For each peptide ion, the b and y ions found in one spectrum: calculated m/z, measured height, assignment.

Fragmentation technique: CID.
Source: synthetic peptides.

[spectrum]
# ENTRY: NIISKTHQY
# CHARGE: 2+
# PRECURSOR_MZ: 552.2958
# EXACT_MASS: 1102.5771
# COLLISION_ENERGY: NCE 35
No.	m/e	Intensity	assignment
1	182.0812	5	y1+
2	228.1343	22	b2+
3	310.1397	9	y2+
4	329.2001	1	b6++
5	341.2183	20	b3+
6	382.1903	3	y6++
7	397.7296	8	b7++
8	428.2504	5	b4+
9	438.7323	43	y7++
10	447.1987	15	y3+
11	461.7589	100	b8++
12	495.2744	10	y8++
13	657.3930	4	b6+
14	676.3413	9	y5+
15	763.3734	57	y6+
16	794.4519	18	b7+
17	876.4574	80	y7+
18	922.5105	6	b8+

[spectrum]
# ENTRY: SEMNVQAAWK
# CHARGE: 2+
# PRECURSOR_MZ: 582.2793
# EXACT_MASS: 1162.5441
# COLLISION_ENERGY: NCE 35
No.	m/e	Intensity	assignment
1	217.0819	34	b2+
2	333.1921	44	y2+
3	348.1224	11	b3+
4	404.2292	27	y3+
5	462.1653	14	b4+
6	474.2420	66	y8++
7	475.2664	52	y4+
8	538.7633	5	y9++
9	561.2337	50	b5+
10	603.3250	98	y5+
11	689.2923	14	b6+
12	702.3933	45	y6+
13	760.3294	12	b7+
14	816.4363	72	y7+
15	831.3665	27	b8+
16	947.4767	100	y8+
17	1017.4459	30	b9+

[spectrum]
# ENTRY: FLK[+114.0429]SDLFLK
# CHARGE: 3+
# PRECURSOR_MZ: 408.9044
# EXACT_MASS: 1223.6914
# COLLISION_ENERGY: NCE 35
No.	m/e	Intensity	assignment
1	147.1128	24	y1+
2	204.1363	9	y3++
3	252.1525	22	b3++
4	260.1969	37	y2+
5	261.1598	31	b2+
6	295.6685	31	b4++
7	318.1918	3	y5++
8	353.1819	40	b5++
9	361.7078	4	y6++
10	482.7767	100	y7++
11	503.2976	4	b3+
12	520.3494	37	y4+
13	539.3188	16	y8++
14	539.8002	4	b8++
15	590.3297	5	b4+
16	635.3763	13	y5+
17	705.3566	21	b5+
18	722.4083	11	y6+
19	818.4407	6	b6+
20	965.5091	3	b7+

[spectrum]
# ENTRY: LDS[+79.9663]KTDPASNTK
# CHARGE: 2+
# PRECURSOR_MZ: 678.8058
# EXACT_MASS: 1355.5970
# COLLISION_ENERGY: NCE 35
No.	m/e	Intensity	assignment
1	248.1605	1	y2+
2	362.2034	3	y3+
3	396.1166	3	b3+
4	449.2354	8	y4+
5	481.2511	17	y9++
6	498.2077	3	b9++
7	520.2725	3	y5+
8	524.2116	6	b4+
9	564.7502	30	y10++
10	605.7530	2	b11++
11	617.3253	100	y6+
12	622.2637	2	y11++
13	625.2593	8	b5+
14	732.3522	14	y7+
15	740.2863	38	b6+
16	833.4000	23	y8+
17	908.3761	3	b8+
18	961.4949	7	y9+
19	995.4081	2	b9+
20	1109.4510	2	b10+
21	1210.4988	2	b11+

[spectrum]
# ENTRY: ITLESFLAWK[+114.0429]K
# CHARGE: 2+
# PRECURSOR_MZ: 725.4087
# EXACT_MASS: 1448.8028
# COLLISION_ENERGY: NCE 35
No.	m/e	Intensity	assignment
1	215.1390	4	b2+
2	328.2231	2	b3+
3	380.2292	1	y5++
4	389.2507	32	y2+
5	457.2657	11	b4+
6	497.2794	6	y7++
7	544.2977	10	b5+
8	561.8007	5	y8++
9	575.3300	82	y3+
10	618.3428	59	y9++
11	646.3671	100	y4+
12	652.3559	4	b10++
13	668.8666	62	y10++
14	691.3661	16	b6+
15	759.4512	44	y5+
16	804.4502	9	b7+
17	875.4873	14	b8+
18	906.5196	33	y6+
19	993.5516	62	y7+
20	1061.5667	10	b9+
21	1122.5942	25	y8+
22	1235.6783	15	y9+
23	1303.7045	12	b10+
24	1336.7260	2	y10+

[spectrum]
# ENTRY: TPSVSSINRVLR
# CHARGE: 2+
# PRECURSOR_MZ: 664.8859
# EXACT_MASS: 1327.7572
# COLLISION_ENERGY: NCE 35
No.	m/e	Intensity	assignment
1	522.3196	40	y9++
2	565.8356	40	y10++
3	614.3621	80	y11++
4	1154.6528	100	b11+

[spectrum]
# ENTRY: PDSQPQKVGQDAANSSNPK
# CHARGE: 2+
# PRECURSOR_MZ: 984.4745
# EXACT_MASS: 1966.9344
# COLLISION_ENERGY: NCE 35
No.	m/e	Intensity	assignment
1	358.2085	2	y3+
2	428.1776	8	b4+
3	445.2405	2	y4+
4	525.2303	1	b5+
5	532.2725	3	y5+
6	533.2698	1	b10++
7	646.3155	5	y6+
8	653.2889	3	b6+
9	658.3337	3	y13++
10	717.3526	6	y7+
11	762.3578	7	b15++
12	770.8893	45	y15++
13	781.3839	9	b7+
14	788.3897	39	y8+
15	805.8739	1	b16++
16	862.8953	27	b17++
17	878.4346	100	y17++
18	880.4523	18	b8+
19	903.4166	9	y9+
20	935.9481	4	y18++
21	937.4738	3	b9+
22	1031.4752	3	y10+
23	1065.5323	6	b10+
24	1088.4967	68	y11+
25	1180.5593	25	b11+
26	1187.5651	28	y12+
27	1251.5964	3	b12+
28	1315.6600	11	y13+
29	1322.6335	5	b13+
30	1436.6764	4	b14+
31	1443.7186	2	y14+
32	1523.7085	5	b15+
33	1540.7714	30	y15+
34	1610.7405	3	b16+
35	1724.7834	9	b17+

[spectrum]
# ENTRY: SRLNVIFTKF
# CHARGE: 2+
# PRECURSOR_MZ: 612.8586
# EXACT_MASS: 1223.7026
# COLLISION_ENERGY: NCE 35
No.	m/e	Intensity	assignment
1	244.1404	2	b2+
2	294.1812	19	y2+
3	342.2136	1	b6++
4	357.2245	2	b3+
5	377.7285	4	y6++
6	395.2289	15	y3+
7	415.7478	4	b7++
8	466.2716	8	b8++
9	471.2674	5	b4+
10	491.2920	2	y8++
11	530.3191	27	b9++
12	542.2973	21	y4+
13	569.3426	17	y9++
14	570.3358	24	b5+
15	655.3813	13	y5+
16	683.4199	74	b6+
17	754.4498	3	y6+
18	830.4883	86	b7+
19	868.4927	1	y7+
20	931.5359	100	b8+
21	981.5768	2	y8+
22	1059.6310	11	b9+

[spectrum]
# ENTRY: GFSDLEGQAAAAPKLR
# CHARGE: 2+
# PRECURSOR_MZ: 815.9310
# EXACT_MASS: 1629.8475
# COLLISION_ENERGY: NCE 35
No.	m/e	Intensity	assignment
1	288.2030	3	y2+
2	399.2532	2	y8++
3	407.1561	4	b4+
4	416.2980	3	y3+
5	463.2825	1	y9++
6	491.7932	7	y10++
7	513.3508	100	y4+
8	520.2402	6	b5+
9	556.3146	7	y11++
10	584.3879	66	y5+
11	612.8566	41	y12++
12	649.2828	11	b6+
13	655.4250	55	y6+
14	670.3701	11	y13++
15	706.3043	4	b7+
16	713.8860	24	y14++
17	726.4621	65	y7+
18	787.4203	5	y15++
19	797.4992	68	y8+
20	834.3629	5	b8+
21	905.4000	12	b9+
22	925.5578	16	y9+
23	976.4371	12	b10+
24	982.5792	89	y10+
25	1047.4741	15	b11+
26	1111.6218	41	y11+
27	1118.5112	22	b12+
28	1224.7059	4	y12+
29	1339.7328	2	y13+
30	1426.7649	1	y14+
31	1456.7430	8	b15+

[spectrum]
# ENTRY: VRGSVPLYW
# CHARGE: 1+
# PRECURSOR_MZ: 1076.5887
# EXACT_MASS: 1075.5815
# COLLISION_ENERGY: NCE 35
No.	m/e	Intensity	assignment
1	368.1605	33	y2+
2	400.2303	8	b4+
3	481.2445	4	y3+
4	499.2987	27	b5+
5	578.2973	56	y4+
6	596.3515	4	b6+
7	677.3657	4	y5+
8	709.4355	15	b7+
9	872.4988	100	b8+
10	977.5203	4	y8+

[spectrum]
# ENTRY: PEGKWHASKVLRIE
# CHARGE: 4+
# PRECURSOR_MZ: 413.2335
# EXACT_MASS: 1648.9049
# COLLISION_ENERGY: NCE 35
No.	m/e	Intensity	assignment
1	148.0604	4	y1+
2	209.1264	1	y3++
3	227.1026	13	b2+
4	253.1692	3	y6+++
5	261.1445	9	y2+
6	265.6685	3	y4++
7	284.1241	3	b3+
8	298.4803	3	b8+++
9	299.6528	3	b5++
10	315.2027	22	y5++
11	341.1786	18	b9+++
12	351.5452	12	y9+++
13	368.1823	53	b6++
14	374.2014	28	b10+++
15	379.2502	6	y6++
16	403.7008	22	b7++
17	417.2456	12	y3+
18	422.7662	3	y7++
19	447.2169	9	b8++
20	456.2700	10	y11+++
21	458.2847	21	y8++
22	463.9298	24	b12+++
23	475.2771	100	y12+++
24	501.6245	22	b13+++
25	511.2643	46	b9++
26	518.2913	41	y13+++
27	526.8142	19	y9++
28	530.3297	68	y4+
29	560.7985	3	b10++
30	598.2984	1	b5+
31	619.8538	10	y10++
32	629.3981	19	y5+
33	695.3911	1	b12++
34	806.3944	1	b7+
35	844.5251	3	y7+
36	893.4265	1	b8+

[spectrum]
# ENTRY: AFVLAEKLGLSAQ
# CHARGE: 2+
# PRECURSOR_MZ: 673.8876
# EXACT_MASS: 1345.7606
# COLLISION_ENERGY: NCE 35
No.	m/e	Intensity	assignment
1	218.1135	8	y2+
2	219.1128	7	b2+
3	305.1456	31	y3+
4	318.1812	18	b3+
5	358.7187	1	y7++
6	418.2296	27	y4+
7	423.2400	1	y8++
8	431.2653	14	b4+
9	458.7585	4	y9++
10	475.2511	30	y5+
11	502.3024	23	b5+
12	515.3006	7	y10++
13	521.8184	3	b10++
14	564.8348	14	y11++
15	565.3344	10	b11++
16	588.3351	32	y6+
17	600.8530	23	b12++
18	631.3450	50	b6+
19	638.3690	15	y12++
20	716.4301	31	y7+
21	759.4399	16	b7+
22	845.4727	49	y8+
23	872.5240	54	b8+
24	916.5098	44	y9+
25	929.5455	47	b9+
26	1029.5939	26	y10+
27	1042.6295	100	b10+
28	1128.6624	5	y11+
29	1129.6616	20	b11+
30	1200.6987	35	b12+